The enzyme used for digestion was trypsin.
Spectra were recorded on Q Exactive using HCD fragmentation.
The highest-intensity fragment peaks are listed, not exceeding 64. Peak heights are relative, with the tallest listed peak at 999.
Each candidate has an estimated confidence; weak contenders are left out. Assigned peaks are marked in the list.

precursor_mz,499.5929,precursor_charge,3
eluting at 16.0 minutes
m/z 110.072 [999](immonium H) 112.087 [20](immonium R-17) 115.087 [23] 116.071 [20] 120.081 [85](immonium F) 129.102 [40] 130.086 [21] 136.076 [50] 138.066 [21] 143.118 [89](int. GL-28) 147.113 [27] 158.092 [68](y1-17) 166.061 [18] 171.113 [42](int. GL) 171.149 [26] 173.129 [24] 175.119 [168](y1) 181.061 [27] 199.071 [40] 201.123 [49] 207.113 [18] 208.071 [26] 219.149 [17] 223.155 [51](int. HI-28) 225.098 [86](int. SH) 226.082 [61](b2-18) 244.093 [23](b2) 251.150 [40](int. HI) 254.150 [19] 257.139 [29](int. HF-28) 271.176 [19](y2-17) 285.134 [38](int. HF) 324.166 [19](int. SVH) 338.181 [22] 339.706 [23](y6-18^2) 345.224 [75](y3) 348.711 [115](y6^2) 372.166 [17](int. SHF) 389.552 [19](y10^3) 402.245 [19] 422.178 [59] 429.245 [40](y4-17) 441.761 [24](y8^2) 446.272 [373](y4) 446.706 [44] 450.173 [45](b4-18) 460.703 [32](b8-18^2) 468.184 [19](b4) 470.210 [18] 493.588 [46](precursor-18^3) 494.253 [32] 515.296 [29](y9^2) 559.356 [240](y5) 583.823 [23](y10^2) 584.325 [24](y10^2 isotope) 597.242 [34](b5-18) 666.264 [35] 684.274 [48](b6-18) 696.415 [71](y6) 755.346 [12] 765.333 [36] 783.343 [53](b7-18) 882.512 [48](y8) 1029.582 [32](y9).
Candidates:
- ENSHFSVHITGLR, 99%
Chemical formula: C65H101N21O20
Mass error: +2.5 ppm
Matched intensity: 82%
Backbone bonds with an ion: 9 of 12
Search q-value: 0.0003
Measured neutral mass: 1495.757 Da